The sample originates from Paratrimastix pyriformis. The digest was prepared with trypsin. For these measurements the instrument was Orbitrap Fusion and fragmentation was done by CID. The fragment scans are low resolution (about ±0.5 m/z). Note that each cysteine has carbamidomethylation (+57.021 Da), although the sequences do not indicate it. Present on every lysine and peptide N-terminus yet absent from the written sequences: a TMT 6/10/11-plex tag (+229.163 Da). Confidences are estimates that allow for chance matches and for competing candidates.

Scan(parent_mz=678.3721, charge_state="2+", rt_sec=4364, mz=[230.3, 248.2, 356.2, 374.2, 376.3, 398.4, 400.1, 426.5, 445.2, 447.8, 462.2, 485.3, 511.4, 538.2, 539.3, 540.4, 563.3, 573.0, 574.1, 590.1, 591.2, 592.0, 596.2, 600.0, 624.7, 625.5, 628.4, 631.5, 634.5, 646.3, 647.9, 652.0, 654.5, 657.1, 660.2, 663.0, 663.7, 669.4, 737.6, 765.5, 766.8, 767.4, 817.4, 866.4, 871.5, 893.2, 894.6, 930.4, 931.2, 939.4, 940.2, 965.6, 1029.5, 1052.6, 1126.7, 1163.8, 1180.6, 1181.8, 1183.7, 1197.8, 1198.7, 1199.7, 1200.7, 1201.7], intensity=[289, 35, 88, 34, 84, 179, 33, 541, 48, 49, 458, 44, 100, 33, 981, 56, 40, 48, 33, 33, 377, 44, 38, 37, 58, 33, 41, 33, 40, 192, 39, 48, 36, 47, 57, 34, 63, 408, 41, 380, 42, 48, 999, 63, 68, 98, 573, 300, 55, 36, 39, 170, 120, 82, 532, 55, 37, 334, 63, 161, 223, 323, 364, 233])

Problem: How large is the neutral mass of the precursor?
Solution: The neutral mass is 1354.730 Da, from (m/z − 1.00728) × 2.

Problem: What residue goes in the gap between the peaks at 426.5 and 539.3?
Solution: It works out to 112.8, which fits leucine or isoleucine (L/I) (residue mass 113.1).

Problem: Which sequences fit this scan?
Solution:
  PVLPEEASER: 0.99

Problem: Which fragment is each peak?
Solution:
374.2  y3-NH3
398.4  a2
426.5  b2
445.2  y4-NH3
462.2  y4
511.4  a3
539.3  b3
540.4  b3 isotope
591.2  y5
592.0  y5 isotope
669.4  prec-H2O^2
737.6  a5
765.5  b5
817.4  y7
894.6  b6
930.4  y8
931.2  y8 isotope
965.6  b7
1029.5  y9
1052.6  b8
1181.8  b9

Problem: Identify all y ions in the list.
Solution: y4, y5, y7, y8 and y9.

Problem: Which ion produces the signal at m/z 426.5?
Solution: Ion: b2. m/z: 426.5. Corresponds to the first 2 residues (PV), charge 1+.